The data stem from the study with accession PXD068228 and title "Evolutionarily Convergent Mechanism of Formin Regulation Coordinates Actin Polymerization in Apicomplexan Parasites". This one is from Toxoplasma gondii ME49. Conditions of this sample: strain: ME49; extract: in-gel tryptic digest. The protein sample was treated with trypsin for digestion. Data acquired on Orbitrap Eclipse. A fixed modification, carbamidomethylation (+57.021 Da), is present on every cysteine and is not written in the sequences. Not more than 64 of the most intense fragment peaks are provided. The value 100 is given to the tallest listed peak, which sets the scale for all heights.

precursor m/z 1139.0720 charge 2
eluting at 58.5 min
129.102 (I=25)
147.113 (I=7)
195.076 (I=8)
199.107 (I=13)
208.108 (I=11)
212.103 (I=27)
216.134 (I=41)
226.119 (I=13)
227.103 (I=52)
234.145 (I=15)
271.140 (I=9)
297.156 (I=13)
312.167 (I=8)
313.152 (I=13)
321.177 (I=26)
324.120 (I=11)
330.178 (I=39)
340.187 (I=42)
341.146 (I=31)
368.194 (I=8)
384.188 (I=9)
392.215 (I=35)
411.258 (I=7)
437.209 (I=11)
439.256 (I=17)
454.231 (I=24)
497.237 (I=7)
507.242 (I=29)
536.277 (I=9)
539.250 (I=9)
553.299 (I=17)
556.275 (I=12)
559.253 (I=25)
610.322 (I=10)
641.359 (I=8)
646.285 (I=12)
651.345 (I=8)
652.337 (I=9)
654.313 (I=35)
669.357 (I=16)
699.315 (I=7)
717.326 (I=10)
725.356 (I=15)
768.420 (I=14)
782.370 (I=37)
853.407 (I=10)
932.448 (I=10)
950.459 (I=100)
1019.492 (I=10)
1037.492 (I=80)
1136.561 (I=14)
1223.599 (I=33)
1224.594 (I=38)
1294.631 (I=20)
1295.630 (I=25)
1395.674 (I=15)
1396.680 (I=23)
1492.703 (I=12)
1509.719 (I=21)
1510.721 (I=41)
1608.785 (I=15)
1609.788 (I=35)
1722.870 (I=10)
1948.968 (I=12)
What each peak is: 129.102 y1-H2O, 147.113 y1, 199.107 b2-NH3, 212.103 int. NP, 216.134 b2, 226.119 int. PAG, 227.103 int. PE, 234.145 y2, 297.156 int. PAGA, 312.167 b3-H2O, 313.152 b3-NH3, 321.177 y3, 330.178 b3, 340.187 int. PEI, 341.146 int. NPE, 392.215 y4, 439.256 int. PEIV, 454.231 int. NPEI, 507.242 y5, 539.250 b5-NH3, 553.299 int. PEIVN, 556.275 b5, 559.253 int. PAGAFD, 641.359 a6, 651.345 b6-H2O, 652.337 b6-NH3, 654.313 y6, 669.357 b6, 768.420 b7, 782.370 y8, 853.407 y9, 932.448 y10-H2O, 950.459 y10, 1037.492 y11, 1136.561 y12, 1223.599 y13, 1224.594 y13 M+1, 1294.631 y14, 1295.630 y14 M+1, 1395.674 y15, 1396.680 y15 M+1, 1492.703 y16-NH3, 1509.719 y16, 1608.785 y17
Sequence: SKNPEIVNTASVSPAGAFDASSK
Assignment confidence: very strong, 99%
Formula: C97H157N27O36
Calculated mass: 2276.1285 Da
Precursor mass error: +0.4 ppm
Cleavages seen: 19 of 22
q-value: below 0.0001
Taxon: Toxoplasma gondii
Observed mass: 2276.129 Da